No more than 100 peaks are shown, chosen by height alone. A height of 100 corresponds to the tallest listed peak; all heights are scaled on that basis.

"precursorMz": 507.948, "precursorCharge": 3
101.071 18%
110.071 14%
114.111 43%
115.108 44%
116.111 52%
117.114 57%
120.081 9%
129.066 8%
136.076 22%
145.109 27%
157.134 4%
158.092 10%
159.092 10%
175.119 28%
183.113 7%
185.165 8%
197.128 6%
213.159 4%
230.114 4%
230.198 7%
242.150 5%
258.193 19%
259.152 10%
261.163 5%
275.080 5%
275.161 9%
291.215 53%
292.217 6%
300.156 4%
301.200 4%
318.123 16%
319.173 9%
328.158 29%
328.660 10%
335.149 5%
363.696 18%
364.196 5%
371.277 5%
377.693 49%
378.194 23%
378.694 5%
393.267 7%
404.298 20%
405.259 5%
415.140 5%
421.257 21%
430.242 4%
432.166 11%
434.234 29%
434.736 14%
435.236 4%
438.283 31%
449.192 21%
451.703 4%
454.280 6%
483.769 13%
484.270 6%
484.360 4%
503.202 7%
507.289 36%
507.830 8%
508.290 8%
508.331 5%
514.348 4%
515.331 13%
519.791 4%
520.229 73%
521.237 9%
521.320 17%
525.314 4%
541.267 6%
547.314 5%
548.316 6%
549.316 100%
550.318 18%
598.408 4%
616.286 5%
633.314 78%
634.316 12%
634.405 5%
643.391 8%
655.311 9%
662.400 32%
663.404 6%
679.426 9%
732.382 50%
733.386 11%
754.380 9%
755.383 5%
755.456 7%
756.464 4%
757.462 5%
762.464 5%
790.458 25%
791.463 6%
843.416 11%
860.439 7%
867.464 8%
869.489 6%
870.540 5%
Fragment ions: 175.119: y1, 335.149: y2, 449.192: y3, 520.229: y4, 633.314: y5, 732.382: y6, 860.439: y7, 258.193: b1, 421.257: b2, 549.316: b3, 662.400: b4, 790.458: b5, 158.092: y1-17, 318.123: y2-17, 432.166: y3-17, 503.202: y4-17, 616.286: y5-17, 843.416: y7-17, 230.198: a1, 521.320: a3, 634.405: a4, 762.464: a5, 185.165: int. VL-28, 213.159: int. VL, 242.150: int. QL, 275.080: int. NC[Carbamidomethyl], 101.071: imm(Q), 136.076: imm(Y), 145.109: cleaved tag, 114.111: reporter ion, 115.108: reporter ion, 116.111: reporter ion, 117.114: reporter ion, 521.237: y4 iso1, 550.318: b3 iso1, 634.316: y5 iso1, 663.404: b4 iso1, 733.386: y6 iso1, 791.463: b5 iso1
First choice: [iTRAQ4plex]-IYQLQVLANC[Carbamidomethyl]R
Estimated confidence: 0.99
Calculated monoisotopic mass: 1520.8255 Da
Bond coverage: 10 of 10
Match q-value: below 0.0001
Protein match: Serine hydroxymethyltransferase, cytosolic (Shmt1, P50431)
Neutral mass: 1520.822 Da
Residues the ladder does not order: none

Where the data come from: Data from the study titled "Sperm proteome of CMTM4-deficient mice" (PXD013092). The specimen is from Mus musculus. Conditions of this sample: material: sperm; itraq mix: Cmtm4 knockout and wild type. Digestion protease: trypsin. Acquisition was done on Q Exactive.